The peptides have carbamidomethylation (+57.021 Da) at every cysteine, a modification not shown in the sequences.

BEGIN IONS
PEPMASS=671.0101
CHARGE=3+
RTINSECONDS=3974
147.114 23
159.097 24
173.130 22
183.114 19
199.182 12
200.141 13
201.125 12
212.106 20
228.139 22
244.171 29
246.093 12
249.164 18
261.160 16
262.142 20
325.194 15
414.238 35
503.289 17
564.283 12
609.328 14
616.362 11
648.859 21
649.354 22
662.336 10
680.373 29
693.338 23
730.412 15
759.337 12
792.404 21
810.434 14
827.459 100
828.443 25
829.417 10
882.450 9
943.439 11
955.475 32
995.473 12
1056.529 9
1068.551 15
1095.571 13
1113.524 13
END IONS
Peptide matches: {"GSQKDENLALYVENQFR": "good"}
Elemental formula: C87H135N25O30; Calculated mass: 2009.9807 Da; Bond coverage: 6 of 16; Source protein: Transferrin receptor protein 1 (TFRC, P02786); Protein positions: 158-174; Species: Homo sapiens; Precursor neutral mass: 2010.008 Da; Order not fixed by the main ion series: G1-N7, L8-A9, N14-R17
Peak identities:
564.283 → y4+
693.338 → y5+
792.404 → y6+
955.475 → y7+
1068.551 → y8+
759.337 → b7+
943.439 → b9+
1056.529 → b10+

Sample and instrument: Organism of origin: Homo sapiens. Recorded for this sample: strain: HK-2; material: cells. The protease here was trypsin. Data were collected with HCD fragmentation on Q Exactive.